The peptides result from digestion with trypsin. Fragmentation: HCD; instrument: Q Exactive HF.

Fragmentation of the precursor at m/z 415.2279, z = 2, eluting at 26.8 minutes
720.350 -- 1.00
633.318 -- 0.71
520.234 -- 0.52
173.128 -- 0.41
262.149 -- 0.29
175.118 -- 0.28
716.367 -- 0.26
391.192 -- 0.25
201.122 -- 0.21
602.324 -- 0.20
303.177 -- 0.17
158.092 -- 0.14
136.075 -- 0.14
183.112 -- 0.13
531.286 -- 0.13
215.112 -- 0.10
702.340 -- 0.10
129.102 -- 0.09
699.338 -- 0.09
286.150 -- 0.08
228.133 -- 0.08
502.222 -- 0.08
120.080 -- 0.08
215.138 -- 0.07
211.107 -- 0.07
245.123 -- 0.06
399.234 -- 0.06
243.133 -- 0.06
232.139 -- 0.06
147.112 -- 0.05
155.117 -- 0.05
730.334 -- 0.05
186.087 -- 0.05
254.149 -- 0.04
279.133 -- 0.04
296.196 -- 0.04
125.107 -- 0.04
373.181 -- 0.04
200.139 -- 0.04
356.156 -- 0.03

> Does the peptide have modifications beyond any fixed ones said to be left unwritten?
Modifications to report: none.

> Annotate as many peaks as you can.
ion	m/z
y1	175.118
y2	232.139
y3	303.177
y5	531.286
y6	602.324
y7	716.367
b2	228.133
y1-NH3	158.092
y2-NH3	215.112
y3-NH3	286.150
y4-NH3	399.234
y7-NH3	699.338
b2-NH3	211.107
a2	200.139

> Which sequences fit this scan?
INADIAGR (0.99)

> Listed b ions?
b2.